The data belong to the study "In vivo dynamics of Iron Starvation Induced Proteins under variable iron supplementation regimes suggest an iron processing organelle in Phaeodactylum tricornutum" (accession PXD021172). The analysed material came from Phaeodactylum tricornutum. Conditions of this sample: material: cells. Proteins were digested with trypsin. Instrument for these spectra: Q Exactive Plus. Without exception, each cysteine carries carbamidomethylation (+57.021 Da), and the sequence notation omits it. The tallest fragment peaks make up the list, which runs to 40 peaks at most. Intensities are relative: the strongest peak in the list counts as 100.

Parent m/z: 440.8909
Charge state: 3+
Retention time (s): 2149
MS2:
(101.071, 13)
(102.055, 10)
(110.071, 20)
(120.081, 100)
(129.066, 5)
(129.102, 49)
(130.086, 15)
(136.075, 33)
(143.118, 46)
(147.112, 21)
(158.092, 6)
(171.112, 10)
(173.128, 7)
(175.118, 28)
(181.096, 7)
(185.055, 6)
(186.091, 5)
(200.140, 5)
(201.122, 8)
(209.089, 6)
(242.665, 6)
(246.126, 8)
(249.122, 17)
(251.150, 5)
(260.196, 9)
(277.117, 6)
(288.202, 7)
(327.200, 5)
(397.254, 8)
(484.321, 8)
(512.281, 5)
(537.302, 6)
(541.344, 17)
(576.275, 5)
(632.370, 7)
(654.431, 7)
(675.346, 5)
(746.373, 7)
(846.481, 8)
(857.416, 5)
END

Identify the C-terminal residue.
Lysine (K).

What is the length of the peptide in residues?
It contains 11 residues.

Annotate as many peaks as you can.
  147.112 y1
  260.196 y2
  397.254 y3
  512.281 y4
  675.346 y5
  171.112 b2
  129.102 y1-H2O
  130.086 y1-NH3
  857.416 y7-NH3
  143.118 a2
  249.122 int. FE-CO
  251.150 int. HL
  277.117 int. FE
  101.071 Imm-Q
  102.055 Imm-E
  110.071 Imm-H
  120.081 Imm-F
  136.075 Imm-Y

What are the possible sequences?
AVFEQAYDHLK, probability 99%

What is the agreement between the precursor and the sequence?
Expected m/z 440.8909; deviation -0.1 ppm.

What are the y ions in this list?
y1, y2, y3, y4 and y5.